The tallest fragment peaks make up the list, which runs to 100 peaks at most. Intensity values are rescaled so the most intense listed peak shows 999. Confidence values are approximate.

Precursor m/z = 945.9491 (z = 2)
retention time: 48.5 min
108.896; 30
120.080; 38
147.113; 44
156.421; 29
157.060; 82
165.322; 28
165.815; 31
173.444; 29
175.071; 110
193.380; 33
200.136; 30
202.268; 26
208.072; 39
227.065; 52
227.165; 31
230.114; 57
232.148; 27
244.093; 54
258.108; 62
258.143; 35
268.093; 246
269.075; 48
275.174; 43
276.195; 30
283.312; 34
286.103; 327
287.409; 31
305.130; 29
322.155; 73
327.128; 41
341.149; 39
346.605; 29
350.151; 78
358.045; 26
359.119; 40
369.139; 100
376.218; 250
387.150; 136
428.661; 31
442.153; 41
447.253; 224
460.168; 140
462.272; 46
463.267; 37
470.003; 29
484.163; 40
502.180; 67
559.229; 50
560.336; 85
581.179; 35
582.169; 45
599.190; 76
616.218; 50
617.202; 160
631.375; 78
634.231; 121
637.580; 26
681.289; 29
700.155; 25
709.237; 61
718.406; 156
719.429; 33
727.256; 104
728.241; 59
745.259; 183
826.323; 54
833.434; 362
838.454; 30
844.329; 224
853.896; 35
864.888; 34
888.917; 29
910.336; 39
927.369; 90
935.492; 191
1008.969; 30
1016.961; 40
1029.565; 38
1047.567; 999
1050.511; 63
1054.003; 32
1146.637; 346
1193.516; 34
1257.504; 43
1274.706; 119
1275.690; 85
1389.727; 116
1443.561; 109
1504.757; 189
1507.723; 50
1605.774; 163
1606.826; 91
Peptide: (ac)-DQTDDQVTIDSALATQK [very strong, 99%]
PTMs: acetylation on the N-terminus
Chemical formula: C77H127N21O34
Error: -0.9 ppm
Backbone bonds with an ion: 14 of 16
Protein match: Isocitrate dehydrogenase [NADP], mitochondrial (IDH2, P48735)
Location: 90-106
Identified fragments: 147.113 is y1 | 275.174 is y2 | 376.218 is y3 | 447.253 is y4 | 560.336 is y5 | 631.375 is y6 | 718.406 is y7 | 833.434 is y8 | 1047.567 is y10 | 1146.637 is y11 | 1274.706 is y12 | 1389.727 is y13 | 1504.757 is y14 | 1605.774 is y15 | 286.103 is b2 | 387.150 is b3 | 502.180 is b4 | 617.202 is b5 | 745.259 is b6 | 844.329 is b7 | 258.143 is y2-NH3 | 1029.565 is y10-H2O | 268.093 is b2-H2O | 269.075 is b2-NH3 | 369.139 is b3-H2O | 484.163 is b4-H2O | 599.190 is b5-H2O | 727.256 is b6-H2O | 728.241 is b6-NH3 | 826.323 is b7-H2O | 927.369 is b8-H2O | 258.108 is a2 | 230.114 is internal QT | 244.093 is internal DQ | 359.119 is internal DDQ | 460.168 is internal QTDD

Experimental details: The sample is from Homo sapiens. The digest was prepared with trypsin. Ions fragmented via HCD.